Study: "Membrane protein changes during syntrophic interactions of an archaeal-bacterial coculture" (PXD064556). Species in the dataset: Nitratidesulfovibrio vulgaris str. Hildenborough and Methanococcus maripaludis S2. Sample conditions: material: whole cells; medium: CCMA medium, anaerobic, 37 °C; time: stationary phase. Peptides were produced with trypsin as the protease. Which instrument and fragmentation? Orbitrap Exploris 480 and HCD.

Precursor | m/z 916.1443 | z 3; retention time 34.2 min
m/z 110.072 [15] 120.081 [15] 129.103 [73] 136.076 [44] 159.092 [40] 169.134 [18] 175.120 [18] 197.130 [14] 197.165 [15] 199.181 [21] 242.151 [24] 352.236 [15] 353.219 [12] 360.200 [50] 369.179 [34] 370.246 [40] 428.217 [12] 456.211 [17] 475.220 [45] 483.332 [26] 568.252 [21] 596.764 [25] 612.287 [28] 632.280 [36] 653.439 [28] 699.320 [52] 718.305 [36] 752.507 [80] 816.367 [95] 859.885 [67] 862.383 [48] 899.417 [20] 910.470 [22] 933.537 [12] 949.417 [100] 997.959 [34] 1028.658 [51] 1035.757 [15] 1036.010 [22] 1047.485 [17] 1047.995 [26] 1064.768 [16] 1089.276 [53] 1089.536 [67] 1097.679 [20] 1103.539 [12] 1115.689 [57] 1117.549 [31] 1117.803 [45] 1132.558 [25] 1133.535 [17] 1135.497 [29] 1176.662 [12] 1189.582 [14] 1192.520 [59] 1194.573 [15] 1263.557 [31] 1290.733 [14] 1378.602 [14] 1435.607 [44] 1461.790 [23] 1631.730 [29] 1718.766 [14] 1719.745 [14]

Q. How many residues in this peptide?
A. 25 residues in total.

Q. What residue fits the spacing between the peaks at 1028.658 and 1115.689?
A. Delta = 87.031; match: serine (S) (residue mass 87.032).

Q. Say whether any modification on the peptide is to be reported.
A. No, nothing to report.

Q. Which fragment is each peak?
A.
175.120 → y1 +R
360.200 → y3 +QG
612.287 → y5 +HD
699.320 → y6 +S
862.383 → y7 +Y
949.417 → y8 +S
1135.497 → y9 +W
568.252 → y9 2+
1192.520 → y10 +G
596.764 → y10 2+
1263.557 → y11 +A
632.280 → y11 2+
1435.607 → y13 +GD
718.305 → y13 2+
1631.730 → y15 +PV
816.367 → y15 2+
1718.766 → y16 +S
859.885 → y16 2+
997.959 → y18 2+ +YI
1047.485 → y19 2+ +V
370.246 → b3 +KLQ
483.332 → b4 +I
653.439 → b6 +GL
752.507 → b7 +V
1028.658 → b9 +YI
1115.689 → b10 +S
352.236 → b3-H2O
353.219 → b3-NH3
1097.679 → b10-H2O
910.470 → p-NH3 3+
169.134 → internal PV-CO
197.130 → internal PV
242.151 → internal LQ
369.179 → internal PVGD
110.072 → H immonium
136.076 → Y immonium
159.092 → W immonium
1047.995 → y19 2+ M+1

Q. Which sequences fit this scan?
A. {"KLQIGLVYISPVGDAGWSYSHDQGR": 0.99}

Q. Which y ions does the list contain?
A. y1, y3, y5, y6, y7, y8, y9, y10, y11, y13, y15, y16, y18 and y19.

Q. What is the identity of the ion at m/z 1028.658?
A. m/z 1028.658 is labelled b9, which refers to the first 9 residues (KLQIGLVYI), charge 1+.

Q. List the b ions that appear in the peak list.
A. b3, b4, b6, b7, b9 and b10.

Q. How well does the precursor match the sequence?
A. Expected m/z 916.1364; deviation +8.6 ppm.